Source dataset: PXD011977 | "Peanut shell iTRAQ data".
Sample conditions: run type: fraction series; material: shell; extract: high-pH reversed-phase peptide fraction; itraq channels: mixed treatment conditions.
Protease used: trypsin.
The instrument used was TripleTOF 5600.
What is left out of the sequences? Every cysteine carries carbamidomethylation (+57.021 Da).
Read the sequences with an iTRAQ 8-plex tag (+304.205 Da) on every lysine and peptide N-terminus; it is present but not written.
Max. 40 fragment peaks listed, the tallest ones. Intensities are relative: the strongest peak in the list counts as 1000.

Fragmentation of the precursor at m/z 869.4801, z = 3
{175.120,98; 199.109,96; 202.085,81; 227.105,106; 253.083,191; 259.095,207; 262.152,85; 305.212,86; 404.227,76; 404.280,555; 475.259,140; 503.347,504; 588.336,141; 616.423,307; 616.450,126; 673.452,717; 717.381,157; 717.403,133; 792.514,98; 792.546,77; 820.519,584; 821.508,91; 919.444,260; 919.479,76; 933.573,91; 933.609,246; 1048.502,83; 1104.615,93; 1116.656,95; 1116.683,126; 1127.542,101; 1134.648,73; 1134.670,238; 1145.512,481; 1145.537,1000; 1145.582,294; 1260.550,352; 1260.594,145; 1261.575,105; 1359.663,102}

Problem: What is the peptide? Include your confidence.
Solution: {"VVLGFLNSLVDPESDELAAASR": 0.99}

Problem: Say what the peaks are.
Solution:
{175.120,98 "y1"; 199.109,96 "?"; 202.085,81 "?"; 227.105,106 "?"; 253.083,191 "?"; 259.095,207 "?"; 262.152,85 "y2"; 305.212,86 "tag ion"; 404.227,76 "y4"; 404.280,555 "b1"; 475.259,140 "y5"; 503.347,504 "b2"; 588.336,141 "y6"; 616.423,307 "b3"; 616.450,126 "?"; 673.452,717 "b4"; 717.381,157 "y7"; 717.403,133 "?"; 792.514,98 "?"; 792.546,77 "?"; 820.519,584 "b5"; 821.508,91 "?"; 919.444,260 "y9"; 919.479,76 "?"; 933.573,91 "?"; 933.609,246 "b6"; 1048.502,83 "y10"; 1104.615,93 "?"; 1116.656,95 "?"; 1116.683,126 "b8-H2O"; 1127.542,101 "y11-H2O"; 1134.648,73 "?"; 1134.670,238 "b8"; 1145.512,481 "?"; 1145.537,1000 "y11"; 1145.582,294 "?"; 1260.550,352 "y12"; 1260.594,145 "?"; 1261.575,105 "?"; 1359.663,102 "y13"}

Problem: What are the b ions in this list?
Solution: b1, b2, b3, b4, b5, b6 and b8.

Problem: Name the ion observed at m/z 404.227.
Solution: At m/z 404.227: y4, corresponding to the last 4 residues (AASR), charge 1+.

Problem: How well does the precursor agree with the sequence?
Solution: With a calculated m/z of 869.4708, the error comes to +10.7 ppm.

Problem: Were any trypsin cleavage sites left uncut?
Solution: None.